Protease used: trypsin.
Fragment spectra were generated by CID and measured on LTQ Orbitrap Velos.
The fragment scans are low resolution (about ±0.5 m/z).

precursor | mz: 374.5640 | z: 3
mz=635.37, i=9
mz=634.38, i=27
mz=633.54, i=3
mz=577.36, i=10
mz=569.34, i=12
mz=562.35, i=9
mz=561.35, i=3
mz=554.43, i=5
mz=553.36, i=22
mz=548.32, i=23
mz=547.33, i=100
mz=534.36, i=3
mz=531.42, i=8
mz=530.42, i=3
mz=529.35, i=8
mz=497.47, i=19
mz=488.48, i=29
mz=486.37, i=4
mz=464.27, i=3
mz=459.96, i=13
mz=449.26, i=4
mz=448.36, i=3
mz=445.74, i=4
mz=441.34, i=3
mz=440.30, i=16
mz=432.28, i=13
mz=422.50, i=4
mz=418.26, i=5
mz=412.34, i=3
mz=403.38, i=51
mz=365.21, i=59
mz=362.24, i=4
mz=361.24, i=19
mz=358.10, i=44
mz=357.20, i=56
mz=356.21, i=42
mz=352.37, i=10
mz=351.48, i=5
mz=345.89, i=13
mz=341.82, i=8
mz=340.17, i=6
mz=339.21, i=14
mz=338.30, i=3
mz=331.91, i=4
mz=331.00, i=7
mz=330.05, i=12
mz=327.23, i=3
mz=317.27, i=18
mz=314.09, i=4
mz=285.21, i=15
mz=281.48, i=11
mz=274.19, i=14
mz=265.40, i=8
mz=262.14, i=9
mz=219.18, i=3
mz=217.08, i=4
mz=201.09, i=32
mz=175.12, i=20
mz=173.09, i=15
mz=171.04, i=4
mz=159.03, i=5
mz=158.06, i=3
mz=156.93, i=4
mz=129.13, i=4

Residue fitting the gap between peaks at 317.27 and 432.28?
That is a gap of 115.01, so it matches aspartate (D) (residue mass 115.03).

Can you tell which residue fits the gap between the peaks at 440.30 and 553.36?
The spacing comes out at 113.06. That corresponds to leucine or isoleucine (L/I), residue mass 113.08.

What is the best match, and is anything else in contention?
RIGILHDIGK (confidence 99%)

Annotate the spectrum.
317.27 y3 +IGK, 432.28 y4 +D, 569.34 y5 +H, 341.82 y6²⁺ +L, 327.23 b3 +RIG, 440.30 b4 +I, 553.36 b5 +L, 345.89 b6²⁺ +H, 403.38 b7²⁺ +D, 459.96 b8²⁺ +I, 488.48 b9²⁺ +G, 285.21 y5²⁺ or y8³⁺, 441.34 b4 M+1, 554.43 b5 M+1

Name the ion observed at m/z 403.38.
Assignment for m/z 403.38: b7²⁺, i.e. the first 7 residues (RIGILHD), charge 2+.